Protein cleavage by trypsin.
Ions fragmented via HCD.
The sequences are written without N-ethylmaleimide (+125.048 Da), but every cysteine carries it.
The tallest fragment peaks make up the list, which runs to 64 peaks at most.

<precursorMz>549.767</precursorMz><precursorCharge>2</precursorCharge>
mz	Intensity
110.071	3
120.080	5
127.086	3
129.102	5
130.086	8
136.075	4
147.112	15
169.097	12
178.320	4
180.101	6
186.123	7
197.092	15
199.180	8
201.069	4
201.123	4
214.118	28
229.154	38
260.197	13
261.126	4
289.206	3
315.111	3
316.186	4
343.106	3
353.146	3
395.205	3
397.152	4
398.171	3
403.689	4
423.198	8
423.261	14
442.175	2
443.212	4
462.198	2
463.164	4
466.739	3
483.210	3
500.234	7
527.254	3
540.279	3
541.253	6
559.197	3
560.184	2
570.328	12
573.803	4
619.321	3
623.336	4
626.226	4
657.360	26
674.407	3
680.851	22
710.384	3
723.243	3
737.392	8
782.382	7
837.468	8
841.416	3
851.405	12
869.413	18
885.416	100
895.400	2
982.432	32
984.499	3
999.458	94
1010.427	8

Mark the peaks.
147.112 -> y1 +K | 260.197 -> y2 +L | 423.261 -> y3 +Y | 570.328 -> y4 +F | 657.360 -> y5 +S | 885.416 -> y6 +C | 443.212 -> y6 2+ | 999.458 -> y7 +N | 500.234 -> y7 2+ | 214.118 -> b2 +VN | 442.175 -> b3 +C | 129.102 -> y1-H2O | 130.086 -> y1-NH3 | 982.432 -> y7-NH3 | 197.092 -> b2-NH3 | 186.123 -> a2 | 541.253 -> prec-NH3 2+ | 315.111 -> internal-NC-CO | 343.106 -> internal-NC | 398.171 -> internal-SFY | 463.164 -> internal-CSF | 626.226 -> internal-CSFY | 120.080 -> F immonium | 136.075 -> Y immonium

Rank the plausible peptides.
#1 VNCSFYLK: almost certain, 99%

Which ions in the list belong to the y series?
y1, y2, y3, y4, y5, y6 and y7.

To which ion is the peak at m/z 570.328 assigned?
Ion y4 is the peak at m/z 570.328: the last 4 residues (FYLK), charge 1+.